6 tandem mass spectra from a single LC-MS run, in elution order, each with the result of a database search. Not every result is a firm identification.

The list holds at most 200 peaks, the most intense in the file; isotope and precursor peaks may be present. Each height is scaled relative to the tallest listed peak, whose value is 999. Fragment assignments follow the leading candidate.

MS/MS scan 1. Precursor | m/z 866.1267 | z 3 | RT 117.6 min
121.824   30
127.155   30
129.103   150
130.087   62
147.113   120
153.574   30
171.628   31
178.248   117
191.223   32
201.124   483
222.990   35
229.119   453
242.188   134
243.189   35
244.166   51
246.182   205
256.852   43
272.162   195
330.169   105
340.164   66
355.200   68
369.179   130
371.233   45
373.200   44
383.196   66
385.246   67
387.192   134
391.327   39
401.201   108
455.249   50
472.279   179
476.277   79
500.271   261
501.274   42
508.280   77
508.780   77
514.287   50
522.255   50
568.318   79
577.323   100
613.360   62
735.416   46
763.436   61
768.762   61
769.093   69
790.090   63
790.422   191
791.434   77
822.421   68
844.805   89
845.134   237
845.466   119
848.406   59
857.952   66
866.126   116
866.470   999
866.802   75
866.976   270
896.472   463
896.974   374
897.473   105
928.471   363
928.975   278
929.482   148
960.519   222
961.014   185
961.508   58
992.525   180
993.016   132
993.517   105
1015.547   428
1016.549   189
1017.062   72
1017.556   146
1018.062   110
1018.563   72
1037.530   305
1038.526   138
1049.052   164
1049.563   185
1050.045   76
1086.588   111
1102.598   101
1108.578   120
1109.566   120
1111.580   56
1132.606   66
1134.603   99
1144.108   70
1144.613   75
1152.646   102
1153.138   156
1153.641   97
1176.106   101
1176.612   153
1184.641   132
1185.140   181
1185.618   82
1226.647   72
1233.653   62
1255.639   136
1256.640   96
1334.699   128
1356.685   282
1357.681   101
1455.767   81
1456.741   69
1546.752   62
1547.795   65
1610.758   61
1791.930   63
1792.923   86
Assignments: -
Putative peptide: no peptide assigned

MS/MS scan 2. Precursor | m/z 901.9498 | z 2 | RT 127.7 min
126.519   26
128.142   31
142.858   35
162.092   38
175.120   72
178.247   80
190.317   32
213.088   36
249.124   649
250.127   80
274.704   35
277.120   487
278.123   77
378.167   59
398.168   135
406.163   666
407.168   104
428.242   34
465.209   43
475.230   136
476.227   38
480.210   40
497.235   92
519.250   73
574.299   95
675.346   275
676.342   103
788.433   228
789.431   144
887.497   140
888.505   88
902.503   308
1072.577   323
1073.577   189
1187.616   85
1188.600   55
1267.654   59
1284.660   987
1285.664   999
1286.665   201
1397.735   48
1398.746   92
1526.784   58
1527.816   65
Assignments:
- 175.120: y1 +R
- 475.230: y4 +GNE
- 574.299: y5 +V
- 675.346: y6 +T
- 788.433: y7 +I
- 887.497: y8 +V
- 1072.577: y10 +GQ
- 1187.616: y11 +D
- 1284.660: y12 +P
- 1397.735: y13 +L
- 1526.784: y14 +E
- 277.120: b2 +[+26.0157]-SY
- 406.163: b3 +E
- 519.250: b4 +L
- 1267.654: y12-NH3
- 249.124: a2
- 378.167: a3
- 213.088: int(PD)
- 398.168: int(PDGQ)
- 497.235: int(PDGQV)
- 250.127: a2+i
- 278.123: b2+i
- 407.168: b3+i
- 789.431: y7+i
- 888.505: y8+i
- 1073.577: y10+i
- 1285.664: y12+i
- 1286.665: y12+2i
Putative peptide: [+26.0157]-SYELPDGQVITVGNER, 80%; anything else, 20%

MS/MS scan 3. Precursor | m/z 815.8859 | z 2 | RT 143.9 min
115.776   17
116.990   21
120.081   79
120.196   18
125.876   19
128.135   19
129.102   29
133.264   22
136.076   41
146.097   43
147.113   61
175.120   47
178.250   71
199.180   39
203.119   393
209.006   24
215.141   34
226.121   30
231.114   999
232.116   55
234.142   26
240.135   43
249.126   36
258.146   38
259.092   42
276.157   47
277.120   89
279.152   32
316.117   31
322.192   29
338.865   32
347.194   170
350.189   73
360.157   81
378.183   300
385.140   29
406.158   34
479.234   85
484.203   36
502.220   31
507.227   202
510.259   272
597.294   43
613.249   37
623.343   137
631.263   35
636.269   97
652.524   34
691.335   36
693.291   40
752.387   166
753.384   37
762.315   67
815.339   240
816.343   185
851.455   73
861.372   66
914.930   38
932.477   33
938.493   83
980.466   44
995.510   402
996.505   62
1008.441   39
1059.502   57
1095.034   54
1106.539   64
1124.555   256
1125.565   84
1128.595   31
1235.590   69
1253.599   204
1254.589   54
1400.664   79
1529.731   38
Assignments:
- 147.113: y1 +K
- 276.157: y2 +E
- 347.194: y3 +A
- 510.259: y4 +Y
- 623.343: y5 +L
- 752.387: y6 +E
- 851.455: y7 +V
- 938.493: y8 +S
- 995.510: y9 +G
- 1124.555: y10 +E
- 1253.599: y11 +E
- 1400.664: y12 +F
- 231.114: b2 +[+26.0157]-FG
- 378.183: b3 +F
- 507.227: b4 +E
- 636.269: b5 +E
- 693.291: b6 +G
- 1008.441: b9 +SVE
- 129.102: y1-H2O
- 258.146: y2-H2O
- 1106.539: y10-H2O
- 1235.590: y11-H2O
- 762.315: b7-H2O
- 146.097: a1
- 203.119: a2
- 350.189: a3
- 479.234: a4
- 249.126: int(FE-CO)
- 259.092: int(EE)
- 277.120: int(FE)
- 316.117: int(EEG)
- 120.081: imm. F
- 136.076: imm. Y
- 232.116: b2+i
- 753.384: y6+i
- 996.505: y9+i
- 1125.565: y10+i
Putative peptide: [+26.0157]-FGFEEGSVELYAEK, 85%; anything else, 15%
Matched intensity: 74%
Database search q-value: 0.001

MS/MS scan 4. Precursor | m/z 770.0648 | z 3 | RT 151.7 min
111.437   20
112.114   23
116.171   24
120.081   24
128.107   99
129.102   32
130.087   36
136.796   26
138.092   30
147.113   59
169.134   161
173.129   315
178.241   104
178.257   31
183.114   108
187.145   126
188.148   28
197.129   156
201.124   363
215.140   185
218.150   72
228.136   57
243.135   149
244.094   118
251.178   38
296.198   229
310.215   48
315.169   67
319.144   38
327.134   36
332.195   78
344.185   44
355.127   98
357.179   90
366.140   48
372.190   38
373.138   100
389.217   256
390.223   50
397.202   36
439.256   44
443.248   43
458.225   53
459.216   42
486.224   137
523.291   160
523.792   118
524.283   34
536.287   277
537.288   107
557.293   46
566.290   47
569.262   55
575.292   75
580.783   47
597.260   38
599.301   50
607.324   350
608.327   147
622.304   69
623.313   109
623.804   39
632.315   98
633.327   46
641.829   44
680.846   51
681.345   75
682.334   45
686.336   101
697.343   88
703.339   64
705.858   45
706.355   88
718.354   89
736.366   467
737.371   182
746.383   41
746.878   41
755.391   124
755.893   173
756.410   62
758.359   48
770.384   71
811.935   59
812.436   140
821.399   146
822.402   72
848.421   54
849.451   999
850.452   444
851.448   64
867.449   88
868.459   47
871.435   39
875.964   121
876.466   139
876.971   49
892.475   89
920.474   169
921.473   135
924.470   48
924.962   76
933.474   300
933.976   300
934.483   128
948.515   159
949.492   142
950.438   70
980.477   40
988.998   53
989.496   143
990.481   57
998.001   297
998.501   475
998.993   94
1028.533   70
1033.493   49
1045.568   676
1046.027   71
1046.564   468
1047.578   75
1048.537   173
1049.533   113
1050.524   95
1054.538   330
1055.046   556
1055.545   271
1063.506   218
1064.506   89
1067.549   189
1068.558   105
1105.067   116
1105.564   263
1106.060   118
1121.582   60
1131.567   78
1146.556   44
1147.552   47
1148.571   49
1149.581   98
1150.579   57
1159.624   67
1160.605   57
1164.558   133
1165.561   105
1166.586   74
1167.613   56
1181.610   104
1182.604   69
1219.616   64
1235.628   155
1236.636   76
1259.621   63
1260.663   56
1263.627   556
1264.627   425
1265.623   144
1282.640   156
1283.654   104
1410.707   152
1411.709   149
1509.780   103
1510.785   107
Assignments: -
Putative peptide: unidentified

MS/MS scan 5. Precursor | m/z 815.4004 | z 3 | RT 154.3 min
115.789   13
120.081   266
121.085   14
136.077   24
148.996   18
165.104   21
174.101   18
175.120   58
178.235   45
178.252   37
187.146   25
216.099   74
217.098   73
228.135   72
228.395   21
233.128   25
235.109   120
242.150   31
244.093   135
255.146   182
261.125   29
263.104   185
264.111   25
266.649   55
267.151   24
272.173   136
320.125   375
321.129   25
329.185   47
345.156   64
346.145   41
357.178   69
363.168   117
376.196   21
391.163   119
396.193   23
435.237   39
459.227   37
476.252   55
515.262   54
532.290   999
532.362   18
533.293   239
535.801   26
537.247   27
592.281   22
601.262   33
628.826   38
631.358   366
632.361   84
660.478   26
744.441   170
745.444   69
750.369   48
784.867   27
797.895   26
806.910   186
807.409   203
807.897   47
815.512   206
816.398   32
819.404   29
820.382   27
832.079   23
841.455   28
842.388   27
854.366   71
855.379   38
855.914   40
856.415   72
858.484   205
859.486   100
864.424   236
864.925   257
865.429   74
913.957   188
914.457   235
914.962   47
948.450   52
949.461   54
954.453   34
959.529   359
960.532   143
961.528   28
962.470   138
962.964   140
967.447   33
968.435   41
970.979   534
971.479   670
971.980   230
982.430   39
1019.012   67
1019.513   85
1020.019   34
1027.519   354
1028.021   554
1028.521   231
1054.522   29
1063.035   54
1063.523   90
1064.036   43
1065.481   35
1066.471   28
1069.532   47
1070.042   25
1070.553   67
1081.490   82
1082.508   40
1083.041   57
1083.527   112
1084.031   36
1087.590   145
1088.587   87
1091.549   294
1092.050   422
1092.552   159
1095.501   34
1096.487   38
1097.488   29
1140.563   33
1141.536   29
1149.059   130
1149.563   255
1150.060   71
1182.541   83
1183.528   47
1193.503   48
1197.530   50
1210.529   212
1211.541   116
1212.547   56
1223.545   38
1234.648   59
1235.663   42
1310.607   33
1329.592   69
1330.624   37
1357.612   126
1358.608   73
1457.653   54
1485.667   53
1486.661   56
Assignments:
- 175.120: y1 +R
- 272.173: y2 +P
- 435.237: y3 +Y
- 532.290: y4 +P
- 266.649: y4^2
- 631.358: y5 +V
- 744.441: y6 +L
- 858.484: y7 +N
- 959.529: y8 +T
- 1087.590: y9 +Q
- 1234.648: y10 +F
- 864.424: y14^2
- 913.957: y15^2 +V
- 970.979: y16^2 +N
- 1027.519: y17^2 +L
- 1063.035: y18^2 +A
- 1091.549: y19^2 +G
- 1149.059: y20^2 +D
- 263.104: b2 +FD
- 320.125: b3 +G
- 391.163: b4 +A
- 854.366: b8
- 967.447: b9 +L
- 1081.490: b10 +N
- 1210.529: b11 +E
- 1357.612: b12 +F
- 1485.667: b13 +Q
- 255.146: y2-NH3
- 515.262: y4-NH3
- 841.455: y7-NH3
- 1070.553: y9-NH3
- 855.914: y14-NH3^2
- 962.470: y16-NH3^2
- 1019.012: y17-NH3^2
- 1054.522: y18-NH3^2
- 1083.041: y19-NH3^2
- 1140.563: y20-NH3^2
- 601.262: b6-NH3
- 1193.503: b11-NH3
- 235.109: a2
- 363.168: a4
- 1182.541: a11
- 216.099: int(TN)
- 228.135: int(LN)
- 233.128: int(PY-CO)
- 242.150: int(GAL)
- 244.093: int(NE)
- 261.125: int(PY)
- 329.185: int(TNL)
- 357.178: int(LNE)
- 120.081: imm. F
- 136.077: imm. Y
- 121.085: imm. F+i
- 267.151: y4^2+i
- 321.129: b3+i
- 533.293: y4+i
- 632.361: y5+i
- 745.444: y6+i
- 856.415: y14-NH3^2+i
- 859.486: y7+i
- 864.925: y14^2+i
- 865.429: y14^2+2i
- 914.457: y15^2+i
- 914.962: y15^2+2i
- 960.532: y8+i
- 961.528: y8+2i
- 962.964: y16-NH3^2+i
- 971.479: y16^2+i
- 971.980: y16^2+2i
- 1019.513: y17-NH3^2+i
- 1020.019: y17-NH3^2+2i
- 1028.021: y17^2+i
- 1028.521: y17^2+2i
- 1088.587: y9+i
- 1092.050: y19^2+i
- 1092.552: y19^2+2i
- 1149.563: y20^2+i
- 1150.060: y20^2+2i
- 1211.541: b11+i
- 1212.547: b11+2i
- 1358.608: b12+i
- 1486.661: b13+i
Putative peptide: FDGALNVDLNEFQTNLVPYPR with a sodium ion in place of a proton (+21.982 Da) (unlocalised), 90%

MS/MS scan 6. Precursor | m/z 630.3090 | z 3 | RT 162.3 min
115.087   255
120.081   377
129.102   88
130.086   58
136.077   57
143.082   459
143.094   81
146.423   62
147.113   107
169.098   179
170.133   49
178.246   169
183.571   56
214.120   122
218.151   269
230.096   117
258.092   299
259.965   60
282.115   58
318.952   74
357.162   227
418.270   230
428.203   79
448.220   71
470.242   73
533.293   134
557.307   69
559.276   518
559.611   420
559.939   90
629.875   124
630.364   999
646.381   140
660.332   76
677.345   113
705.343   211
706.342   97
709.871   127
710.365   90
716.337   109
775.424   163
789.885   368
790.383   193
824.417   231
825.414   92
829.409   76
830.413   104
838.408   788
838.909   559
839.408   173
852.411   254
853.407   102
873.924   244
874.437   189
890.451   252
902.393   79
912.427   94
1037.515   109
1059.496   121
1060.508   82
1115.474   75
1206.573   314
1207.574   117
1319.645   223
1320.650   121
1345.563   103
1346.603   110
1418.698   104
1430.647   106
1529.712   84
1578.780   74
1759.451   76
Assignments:
- 147.113: y1 +K
- 218.151: y2 +A
- 418.270: y4 +SI
- 533.293: y5 +D
- 646.381: y6 +L
- 775.424: y7 +E
- 912.427: y8 +D[+21.9819]
- 1059.496: y9 +F
- 1206.573: y10 +F
- 1319.645: y11 +L
- 660.332: y11^2
- 1418.698: y12 +V
- 709.871: y12^2
- 1578.780: y13 +C[+57.0215]
- 789.885: y13^2
- 838.408: y14^2 +P
- 559.276: y14^3
- 873.924: y15^2 +A
- 143.082: b2 +AA
- 214.120: b3 +A
- 830.413: b8
- 129.102: y1-H2O
- 130.086: y1-NH3
- 829.409: y14-H2O^2
- 115.087: a2
- 169.098: int(AP)
- 230.096: int(PC[+57.0215]-CO)
- 258.092: int(PC[+57.0215])
- 357.162: int(PC[+57.0215]V)
- 470.242: int(PC[+57.0215]VL)
- 120.081: imm. F
- 559.611: y14^3+i
- 790.383: y13^2+i
- 838.909: y14^2+i
- 839.408: y14^2+2i
- 1060.508: y9+i
- 1207.574: y10+i
- 1320.650: y11+i
Putative peptide: AAAPC[+57.0215]VLFFDELDSIAK + a sodium ion in place of a proton (+21.982 Da) (site open), 90%

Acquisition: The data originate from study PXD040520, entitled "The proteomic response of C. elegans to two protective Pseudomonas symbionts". The sample was obtained from Caenorhabditis elegans. Recorded for this sample: material: whole body; genotype: wild type; treatment: Pseudomonas lurida MYb11; time: 12 h post L4 (young adult); medium: peptone-free medium plates. Digest: trypsin. The peptide ions were fragmented by HCD; the mass spectrometer was Orbitrap Fusion Lumos.